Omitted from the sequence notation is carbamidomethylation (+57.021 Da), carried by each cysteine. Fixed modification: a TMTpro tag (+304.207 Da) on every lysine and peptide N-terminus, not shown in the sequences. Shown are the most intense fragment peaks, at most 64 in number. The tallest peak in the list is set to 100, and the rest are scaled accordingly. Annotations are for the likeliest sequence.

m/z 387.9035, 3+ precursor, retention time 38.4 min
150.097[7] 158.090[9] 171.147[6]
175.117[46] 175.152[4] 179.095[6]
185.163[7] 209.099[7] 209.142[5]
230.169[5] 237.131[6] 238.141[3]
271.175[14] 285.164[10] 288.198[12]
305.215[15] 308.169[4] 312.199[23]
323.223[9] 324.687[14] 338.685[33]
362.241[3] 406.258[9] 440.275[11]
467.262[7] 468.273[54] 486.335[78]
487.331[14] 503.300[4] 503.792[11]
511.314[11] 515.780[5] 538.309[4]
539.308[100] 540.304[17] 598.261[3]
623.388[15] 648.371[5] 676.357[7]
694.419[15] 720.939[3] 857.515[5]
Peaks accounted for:
- y1, 175.117
- y2, 288.198
- y4, 486.335
- y5, 623.388
- y5++, 312.199
- y6, 694.419
- b1, 468.273
- b2, 539.308
- b3, 676.357
- b3++, 338.685
- y1-NH3, 158.090
- y2-NH3, 271.175
- a1, 440.275
- a2, 511.314
- a3, 648.371
- internal-AH, 209.099
- internal-HV, 237.131
- internal-AHV, 308.169
Likeliest peptide: YAHVVLR
Assignment confidence: firm, 99%
Elemental formula: C48[13C]7H89N13[15N]2O12
Monoisotopic mass: 1160.6991 Da
Precursor error: -8.9 ppm
Explained intensity: 72%
Bond coverage: 5 of 6
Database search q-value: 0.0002
Residues the ladder does not order: none

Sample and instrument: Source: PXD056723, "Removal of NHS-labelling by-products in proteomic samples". Species in the dataset: Homo sapiens and Bos taurus. Sample conditions: strain: Expi293; material: cell line tryptic peptides; treatment: Tris quench. The proteins underwent trypsin digestion. Spectra were acquired by HCD fragmentation; the instrument was Orbitrap Ascend.